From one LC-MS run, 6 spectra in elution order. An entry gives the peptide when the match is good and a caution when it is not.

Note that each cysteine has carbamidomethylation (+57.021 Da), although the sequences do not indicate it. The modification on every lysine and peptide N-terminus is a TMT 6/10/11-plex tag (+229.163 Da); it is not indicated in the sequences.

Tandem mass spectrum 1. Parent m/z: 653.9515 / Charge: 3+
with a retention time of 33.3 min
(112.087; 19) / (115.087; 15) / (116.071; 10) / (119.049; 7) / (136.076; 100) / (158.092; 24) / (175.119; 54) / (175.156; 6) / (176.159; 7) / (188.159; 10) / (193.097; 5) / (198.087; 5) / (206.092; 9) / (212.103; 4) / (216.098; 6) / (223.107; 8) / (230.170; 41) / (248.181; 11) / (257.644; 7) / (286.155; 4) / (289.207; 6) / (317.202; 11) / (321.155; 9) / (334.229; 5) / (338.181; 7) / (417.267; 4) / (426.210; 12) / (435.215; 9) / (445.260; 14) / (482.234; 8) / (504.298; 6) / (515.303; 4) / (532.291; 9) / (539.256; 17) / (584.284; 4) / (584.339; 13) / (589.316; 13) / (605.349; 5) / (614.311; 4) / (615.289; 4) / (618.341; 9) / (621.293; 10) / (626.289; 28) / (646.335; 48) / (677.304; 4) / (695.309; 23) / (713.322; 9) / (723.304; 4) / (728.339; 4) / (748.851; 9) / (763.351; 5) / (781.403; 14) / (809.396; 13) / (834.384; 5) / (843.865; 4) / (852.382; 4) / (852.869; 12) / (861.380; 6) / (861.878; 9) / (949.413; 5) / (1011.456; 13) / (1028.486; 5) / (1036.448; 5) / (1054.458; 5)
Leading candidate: SQSGGYSDRS(+79.97)SGGSYR, probability 80%; SQSGGYSDRSS(+79.97)GGSYR, probability 10%; SQSGGYS(+79.97)DRSSGGSYR, probability 5%
Species: Homo sapiens
Neutral mass: 1958.833 Da
Explained peaks for the leading candidate: 112.09 imm(R-NH3) | 136.08 imm(Y) | 158.09 y(1)-NH3 | 175.12 y(1) | 198.09 int(QS-H2O) | 216.10 int(QS) | 230.17 intact tag | 289.21 a(1) | 317.20 b(1) | 321.16 y(2)-NH3 | 338.18 y(2) | 417.27 a(2) | 426.21 y(8)-H3PO4²⁺ | 445.26 b(2) | 482.23 y(4) | 504.30 a(3) | 532.29 b(3) | 539.26 y(5) | 584.28 b(9)²⁺ | 589.32 b(4) | 618.34 a(5) | 621.29 prec-H3PO4³⁺ | 626.29 y(6) | 646.34 b(5) | 695.31 y(7)-H3PO4 | 781.40 a(6) | 809.40 b(6) | 1011.46 b(8)

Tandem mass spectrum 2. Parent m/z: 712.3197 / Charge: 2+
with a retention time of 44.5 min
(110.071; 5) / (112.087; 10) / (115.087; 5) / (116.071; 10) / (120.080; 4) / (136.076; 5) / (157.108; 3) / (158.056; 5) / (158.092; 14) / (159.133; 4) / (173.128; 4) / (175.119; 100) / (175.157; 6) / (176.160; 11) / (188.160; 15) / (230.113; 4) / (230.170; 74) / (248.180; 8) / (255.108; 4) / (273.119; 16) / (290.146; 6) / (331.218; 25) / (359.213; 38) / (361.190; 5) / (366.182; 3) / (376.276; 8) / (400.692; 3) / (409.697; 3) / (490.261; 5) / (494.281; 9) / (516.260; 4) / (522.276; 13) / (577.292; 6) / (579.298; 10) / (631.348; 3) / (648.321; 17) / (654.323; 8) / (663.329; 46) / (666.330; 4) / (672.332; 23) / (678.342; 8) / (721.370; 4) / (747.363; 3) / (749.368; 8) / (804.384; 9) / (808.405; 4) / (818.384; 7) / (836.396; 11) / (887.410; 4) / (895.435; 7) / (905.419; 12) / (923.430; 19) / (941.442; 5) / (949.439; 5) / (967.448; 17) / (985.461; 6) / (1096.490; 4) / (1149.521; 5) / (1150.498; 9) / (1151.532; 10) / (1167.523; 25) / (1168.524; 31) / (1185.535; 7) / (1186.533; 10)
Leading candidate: EYGS(+79.97)TSSIDR, probability 75%; EYGST(+79.97)SSIDR, probability 20%
Species: Homo sapiens
Neutral mass: 1422.625 Da
Explained peaks for the leading candidate: 112.09 imm(R-NH3) | 136.08 imm(Y) | 157.11 y(1)-H2O | 158.09 y(1)-NH3 | 175.12 y(1) | 230.17 intact tag | 273.12 y(2)-NH3 | 290.15 y(2) | 331.22 a(1) | 359.21 b(1) | 490.26 y(4) | 494.28 a(2) | 522.28 b(2) | 577.29 y(5) | 579.30 b(3) | 648.32 b(4)-H3PO4 | 663.33 prec-H3PO4²⁺ | 678.34 y(6) | 747.36 y(7)-H3PO4 | 749.37 b(5)-H3PO4 | 804.38 y(8)-H3PO4 | 836.40 b(6)-H3PO4 | 923.43 b(7)-H3PO4 | 967.45 y(9)-H3PO4 | 1151.53 b(9)-H3PO4

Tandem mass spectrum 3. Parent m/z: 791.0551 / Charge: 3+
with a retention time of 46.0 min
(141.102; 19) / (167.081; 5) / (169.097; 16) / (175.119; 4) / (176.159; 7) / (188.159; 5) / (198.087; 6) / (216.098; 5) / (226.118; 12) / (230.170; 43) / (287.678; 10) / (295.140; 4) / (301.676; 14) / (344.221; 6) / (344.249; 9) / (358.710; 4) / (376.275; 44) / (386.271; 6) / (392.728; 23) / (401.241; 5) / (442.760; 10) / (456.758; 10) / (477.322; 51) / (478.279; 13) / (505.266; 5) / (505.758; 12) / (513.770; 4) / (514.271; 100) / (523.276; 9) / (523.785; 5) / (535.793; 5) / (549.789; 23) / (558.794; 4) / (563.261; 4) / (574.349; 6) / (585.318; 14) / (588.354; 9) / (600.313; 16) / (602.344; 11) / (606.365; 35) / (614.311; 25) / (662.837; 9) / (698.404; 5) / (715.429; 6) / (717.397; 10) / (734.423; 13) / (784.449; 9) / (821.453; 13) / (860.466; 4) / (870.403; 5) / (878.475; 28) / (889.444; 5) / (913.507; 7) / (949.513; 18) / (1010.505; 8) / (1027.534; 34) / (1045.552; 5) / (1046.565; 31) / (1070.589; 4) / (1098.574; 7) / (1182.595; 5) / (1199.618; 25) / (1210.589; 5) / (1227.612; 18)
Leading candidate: RSELS(+79.97)QDAEPAGSQETK, probability 99%
Mods: phosphorylation on S5
Error: -1.5 ppm
Species: Homo sapiens
Neutral mass: 2370.143 Da
Order not fixed by the main ion series: S2-E3, S5-D7, A8-E9
Explained peaks: 141.10 int(PA-CO) | 169.10 int(PA) | 198.09 int(SQ-H2O) | 216.10 int(SQ) | 226.12 int(PAG) | 230.17 intact tag | 301.68 b(3)²⁺ | 358.71 y(4)-H2O²⁺ | 376.28 y(1) | 386.27 b(1) | 392.73 b(5)-H3PO4²⁺ | 456.76 b(6)-H3PO4²⁺ | 477.32 y(2) | 514.27 b(7)-H3PO4²⁺ | 523.79 y(8)²⁺ | 549.79 b(8)-H3PO4²⁺ | 563.26 b(7)²⁺ | 574.35 a(3) | 585.32 b(3)-NH3 | 588.35 y(3)-H2O | 602.34 b(3) | 606.37 y(3) | 614.31 b(9)-H3PO4²⁺ | 662.84 b(10)-H3PO4²⁺ | 698.40 b(4)-NH3 | 715.43 b(4) | 717.40 y(4)-NH3 | 734.42 y(4) | 784.45 b(5)-H3PO4 | 821.45 y(5) | 860.47 y(6)-H2O | 878.48 y(6) | 949.51 y(7) | 1027.53 b(7)-H3PO4 | 1046.57 y(8) | 1098.57 b(8)-H3PO4 | 1227.61 b(9)-H3PO4

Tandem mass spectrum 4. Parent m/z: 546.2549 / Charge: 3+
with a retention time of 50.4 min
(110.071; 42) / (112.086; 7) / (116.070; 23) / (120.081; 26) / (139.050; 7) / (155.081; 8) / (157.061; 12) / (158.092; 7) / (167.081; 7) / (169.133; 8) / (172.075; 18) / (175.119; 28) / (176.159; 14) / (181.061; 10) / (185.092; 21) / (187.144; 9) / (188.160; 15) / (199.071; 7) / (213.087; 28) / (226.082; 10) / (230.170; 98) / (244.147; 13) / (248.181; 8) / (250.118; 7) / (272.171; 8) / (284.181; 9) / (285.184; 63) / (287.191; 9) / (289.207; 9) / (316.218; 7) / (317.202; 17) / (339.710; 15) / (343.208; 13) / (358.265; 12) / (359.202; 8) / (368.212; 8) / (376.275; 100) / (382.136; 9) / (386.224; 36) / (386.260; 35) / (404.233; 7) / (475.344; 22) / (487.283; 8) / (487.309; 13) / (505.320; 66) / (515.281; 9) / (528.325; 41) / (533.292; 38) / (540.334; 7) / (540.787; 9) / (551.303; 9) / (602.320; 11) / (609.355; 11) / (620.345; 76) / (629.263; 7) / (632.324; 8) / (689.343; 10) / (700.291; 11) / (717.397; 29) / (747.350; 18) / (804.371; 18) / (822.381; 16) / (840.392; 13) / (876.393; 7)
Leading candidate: SSFS(+79.97)SDPDEK, probability 45%; SSFSS(+79.97)DPDEK, probability 40%; SS(+79.97)FSSDPDEK, probability 10%
Species: Homo sapiens
Neutral mass: 1635.743 Da
Explained peaks for the leading candidate: 120.08 imm(F) | 230.17 intact tag | 289.21 a(1) | 317.20 b(1) | 358.27 y(1)-H2O | 359.20 y(4)²⁺ | 376.28 y(1) | 386.22 b(2)-H2O | 404.23 b(2) | 487.31 y(2)-H2O | 505.32 y(2) | 533.29 b(3)-H2O | 551.30 b(3) | 620.35 y(3) | 700.29 b(4)-H2O | 717.40 y(4) | 822.38 b(6)-H3PO4

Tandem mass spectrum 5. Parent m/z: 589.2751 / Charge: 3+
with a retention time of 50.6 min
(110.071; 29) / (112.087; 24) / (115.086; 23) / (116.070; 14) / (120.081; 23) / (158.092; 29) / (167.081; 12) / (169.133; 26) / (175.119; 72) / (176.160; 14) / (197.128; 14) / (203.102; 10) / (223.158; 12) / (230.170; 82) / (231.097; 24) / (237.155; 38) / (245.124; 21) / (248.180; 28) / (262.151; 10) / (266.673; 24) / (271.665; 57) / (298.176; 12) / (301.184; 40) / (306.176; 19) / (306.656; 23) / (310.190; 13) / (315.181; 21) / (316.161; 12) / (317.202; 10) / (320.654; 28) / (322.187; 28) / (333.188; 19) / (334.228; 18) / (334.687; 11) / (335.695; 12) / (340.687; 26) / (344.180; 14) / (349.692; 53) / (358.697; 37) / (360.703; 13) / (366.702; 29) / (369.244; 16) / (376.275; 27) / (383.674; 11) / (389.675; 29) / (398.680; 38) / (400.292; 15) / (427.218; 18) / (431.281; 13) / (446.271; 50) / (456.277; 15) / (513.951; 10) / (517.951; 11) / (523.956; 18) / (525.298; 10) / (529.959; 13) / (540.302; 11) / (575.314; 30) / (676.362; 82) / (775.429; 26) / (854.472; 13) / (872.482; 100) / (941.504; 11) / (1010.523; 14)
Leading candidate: SRS(+79.97)SS(+79.97)PVTELASR, probability 95%
Mods: phosphorylation on S3 and phosphorylation on S5
Error: +1.3 ppm
Species: Homo sapiens
Neutral mass: 1764.803 Da
Order not fixed by the main ion series: S4-S5
Explained peaks: 112.09 imm(R-NH3) | 158.09 y(1)-NH3 | 169.13 int(PV-CO) | 175.12 y(1) | 197.13 int(PV) | 203.10 int(TE-CO) | 230.17 intact tag | 231.10 int(TE) | 237.16 b(2)²⁺ | 245.12 y(2)-NH3 | 262.15 y(2) | 271.67 b(3)-H3PO4²⁺ | 298.18 int(PVT) | 315.18 y(3)-H2O | 316.16 y(3)-NH3 | 317.20 b(1) | 320.65 b(3)²⁺ | 333.19 y(3) | 344.18 int(TEL) | 398.68 b(5)-H3PO4²⁺ | 427.22 int(PVTE) | 446.27 y(4) | 456.28 b(2)-NH3 | 540.30 int(PVTEL) | 575.31 y(5) | 676.36 y(6) | 775.43 y(7) | 854.47 y(8)-H2O | 872.48 y(8) | 941.50 y(9)-H3PO4

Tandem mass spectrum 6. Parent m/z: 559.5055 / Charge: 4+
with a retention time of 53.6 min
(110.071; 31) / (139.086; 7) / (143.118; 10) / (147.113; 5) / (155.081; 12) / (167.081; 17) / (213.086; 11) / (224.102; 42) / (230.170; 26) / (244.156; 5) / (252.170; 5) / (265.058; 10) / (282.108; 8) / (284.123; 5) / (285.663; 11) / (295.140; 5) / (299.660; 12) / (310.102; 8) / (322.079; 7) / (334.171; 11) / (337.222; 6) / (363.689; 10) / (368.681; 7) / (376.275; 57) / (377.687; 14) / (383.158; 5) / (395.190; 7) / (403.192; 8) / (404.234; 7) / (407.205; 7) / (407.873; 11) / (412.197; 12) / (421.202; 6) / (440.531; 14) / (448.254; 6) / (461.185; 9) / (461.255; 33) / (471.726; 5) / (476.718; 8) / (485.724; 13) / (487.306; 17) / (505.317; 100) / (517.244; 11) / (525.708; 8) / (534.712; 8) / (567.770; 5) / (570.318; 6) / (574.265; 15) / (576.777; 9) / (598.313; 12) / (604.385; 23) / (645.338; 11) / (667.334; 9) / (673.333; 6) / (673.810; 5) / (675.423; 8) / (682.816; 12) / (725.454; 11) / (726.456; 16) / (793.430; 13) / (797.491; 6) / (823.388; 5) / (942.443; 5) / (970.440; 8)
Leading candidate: SSGHS(+79.97)SSELS(+79.97)PDAVEK, probability 95%
Mods: phosphorylation on S5 and phosphorylation on S10
Error: +0.8 ppm
Species: Homo sapiens
Neutral mass: 2233.993 Da
Order not fixed by the main ion series: S1-S2, S6-E8, L9-D12
Explained peaks: 110.07 imm(H) | 213.09 int(PD) | 230.17 intact tag | 244.16 y(2)-H2O²⁺ | 265.06 int(S(+79.97)P) | 284.12 int(PDA) | 299.66 b(4)²⁺ | 334.17 b(5)-H3PO4²⁺ | 376.28 y(1) | 377.69 b(6)-H3PO4²⁺ | 383.16 b(5)²⁺ | 404.23 b(2) | 421.20 b(7)-H3PO4²⁺ | 461.19 b(7)-H2O²⁺ | 461.26 b(3) | 485.72 b(8)-H3PO4²⁺ | 487.31 y(2)-H2O | 505.32 y(2) | 525.71 b(8)-H2O²⁺ | 534.71 b(8)²⁺ | 570.32 a(4) | 598.31 b(4) | 604.39 y(3) | 667.33 b(5)-H3PO4 | 675.42 y(4) | 970.44 b(8)-H3PO4

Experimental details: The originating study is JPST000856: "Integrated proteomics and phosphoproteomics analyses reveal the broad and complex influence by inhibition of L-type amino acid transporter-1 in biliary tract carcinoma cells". Organism(s): Homo sapiens. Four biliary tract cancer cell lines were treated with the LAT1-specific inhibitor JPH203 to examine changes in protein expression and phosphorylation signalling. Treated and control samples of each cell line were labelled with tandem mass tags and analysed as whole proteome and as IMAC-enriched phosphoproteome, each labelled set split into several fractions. Sample details: strain: KKU-100; material: biliary tract cancer cells; extract: IMAC phosphopeptide enrichment. Peptides were generated by digestion with trypsin. Mass spectrometer used: Q Exactive.